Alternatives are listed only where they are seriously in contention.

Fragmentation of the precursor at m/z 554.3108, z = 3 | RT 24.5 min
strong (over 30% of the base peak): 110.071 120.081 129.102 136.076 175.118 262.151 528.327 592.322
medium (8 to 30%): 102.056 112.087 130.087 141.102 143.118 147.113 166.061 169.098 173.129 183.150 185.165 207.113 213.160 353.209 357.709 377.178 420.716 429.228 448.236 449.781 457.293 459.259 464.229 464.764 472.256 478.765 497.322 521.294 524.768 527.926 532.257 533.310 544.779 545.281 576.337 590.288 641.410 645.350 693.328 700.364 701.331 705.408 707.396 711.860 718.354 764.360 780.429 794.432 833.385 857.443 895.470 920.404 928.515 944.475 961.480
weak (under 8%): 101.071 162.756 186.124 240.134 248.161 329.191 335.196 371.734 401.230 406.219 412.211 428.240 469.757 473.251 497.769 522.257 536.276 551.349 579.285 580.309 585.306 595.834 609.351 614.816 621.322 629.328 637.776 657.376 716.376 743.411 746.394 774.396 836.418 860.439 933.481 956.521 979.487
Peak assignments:
ion	m/z
y1	147.113
y4	521.294
y5	592.322
y6	705.408
y6++	353.209
b6	743.411
b7	857.443
b7++	429.228
b8	956.521
b8++	478.765
y1-H2O	129.102
y1-NH3	130.087
y4-CH4SO	457.293
y5-CH4SO	528.327
y6-CH4SO	641.410
b7-NH3++	420.716
b8-H2O++	469.757
imm E	102.056
imm R-NH3	112.087
Candidate: KREELSNVLAAM(ox)RK, 0.90
Modified residues: oxidation on M12; Chemical formula: C69H125N23O22S; Calculated monoisotopic mass: 1659.9090 Da; Explained intensity: 28%; Backbone bonds with an ion: 6 of 13

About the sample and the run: Sample species: Homo sapiens. Recorded for this sample: treatment: untreated. Digestion protease: trypsin. The spectra come from Orbitrap Exploris 240, and fragmentation was by HCD.